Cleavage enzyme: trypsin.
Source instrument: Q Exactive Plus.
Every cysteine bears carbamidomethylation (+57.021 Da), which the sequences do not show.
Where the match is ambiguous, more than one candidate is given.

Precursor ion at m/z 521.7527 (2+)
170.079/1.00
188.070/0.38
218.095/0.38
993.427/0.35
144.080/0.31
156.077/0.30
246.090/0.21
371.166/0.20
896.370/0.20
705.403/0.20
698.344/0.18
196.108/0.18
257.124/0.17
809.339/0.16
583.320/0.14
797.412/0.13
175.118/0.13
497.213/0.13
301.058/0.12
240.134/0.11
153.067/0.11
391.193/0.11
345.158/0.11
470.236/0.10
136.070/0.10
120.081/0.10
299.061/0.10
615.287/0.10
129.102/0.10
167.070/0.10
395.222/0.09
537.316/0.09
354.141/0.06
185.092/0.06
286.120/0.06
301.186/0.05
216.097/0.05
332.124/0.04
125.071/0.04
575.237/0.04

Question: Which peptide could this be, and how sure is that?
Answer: NMVDLVNTH (99%)

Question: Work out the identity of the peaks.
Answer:
ion	m/z
y1	156.077
a2	218.095
b2	246.090
y2	257.124
b3	345.158
y3-17	354.141
y3	371.166
y4	470.236
y5	583.320
y6	698.344
y7	797.412

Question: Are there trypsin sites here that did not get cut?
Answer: None.

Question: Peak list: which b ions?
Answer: b2 and b3.

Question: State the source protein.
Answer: Serine/threonine-protein phosphatase 6 regulatory subunit 1 (PPP6R1, Q9UPN7), residues 517 to 525.

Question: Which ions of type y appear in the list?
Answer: y1, y2, y3, y4, y5, y6 and y7.